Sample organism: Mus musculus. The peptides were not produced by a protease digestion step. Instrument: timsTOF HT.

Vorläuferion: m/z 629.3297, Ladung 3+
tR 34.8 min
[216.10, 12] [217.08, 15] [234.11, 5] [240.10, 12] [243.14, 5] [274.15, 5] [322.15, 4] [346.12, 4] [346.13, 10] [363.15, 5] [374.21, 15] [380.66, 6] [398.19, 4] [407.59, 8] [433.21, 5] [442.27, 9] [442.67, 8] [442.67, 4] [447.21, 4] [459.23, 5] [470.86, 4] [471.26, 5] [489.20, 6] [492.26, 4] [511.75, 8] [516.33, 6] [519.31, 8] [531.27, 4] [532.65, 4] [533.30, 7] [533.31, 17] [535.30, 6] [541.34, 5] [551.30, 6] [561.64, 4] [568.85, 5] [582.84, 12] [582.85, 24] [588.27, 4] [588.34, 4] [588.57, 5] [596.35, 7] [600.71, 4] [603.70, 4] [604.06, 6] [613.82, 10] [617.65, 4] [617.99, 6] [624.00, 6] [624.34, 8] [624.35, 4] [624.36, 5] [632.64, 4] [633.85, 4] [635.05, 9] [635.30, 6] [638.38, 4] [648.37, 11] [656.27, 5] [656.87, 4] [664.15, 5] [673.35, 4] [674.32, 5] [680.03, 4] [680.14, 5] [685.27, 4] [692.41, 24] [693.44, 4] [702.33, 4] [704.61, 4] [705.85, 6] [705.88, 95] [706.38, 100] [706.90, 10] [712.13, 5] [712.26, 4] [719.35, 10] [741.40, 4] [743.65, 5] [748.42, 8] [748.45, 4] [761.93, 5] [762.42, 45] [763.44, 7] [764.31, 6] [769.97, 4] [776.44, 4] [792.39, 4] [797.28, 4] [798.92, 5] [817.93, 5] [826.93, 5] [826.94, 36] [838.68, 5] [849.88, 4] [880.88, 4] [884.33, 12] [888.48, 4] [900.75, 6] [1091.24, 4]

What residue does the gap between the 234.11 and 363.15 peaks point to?
The step is 129.04; glutamate (E) has residue mass 129.04 and matches it.

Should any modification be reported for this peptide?
None to report.

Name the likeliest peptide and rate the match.
ALKEIHPYLVMDLEQS
Est. probability: 99%
Close rivals: none in contention

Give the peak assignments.
706.38 b(12)^2+ 13C, 705.88 b(12)^2+, 762.42 b(13)^2+, 826.94 b(14)^2+, 692.41 b(6), 533.31 b(9)^2+, 217.08 y(2)-NH3, 374.21 int PYL, 216.10 y(2)-H2O, 582.84 b(10)^2+, 648.37 b(11)^2+, 346.13 y(3)-NH3, 719.35 int PYLVMD, 442.27 b(4), 489.20 int MDLE, 234.11 y(2), 363.15 y(3), 459.23 int LVMD, 817.93 b(14)-H2O^2+, 398.19 int HPY

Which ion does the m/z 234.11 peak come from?
m/z 234.11, ion y(2), the last 2 residues (QS), charge 1+.

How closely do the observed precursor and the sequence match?
From the calculated m/z, 629.3291, an error of +0.9 ppm follows.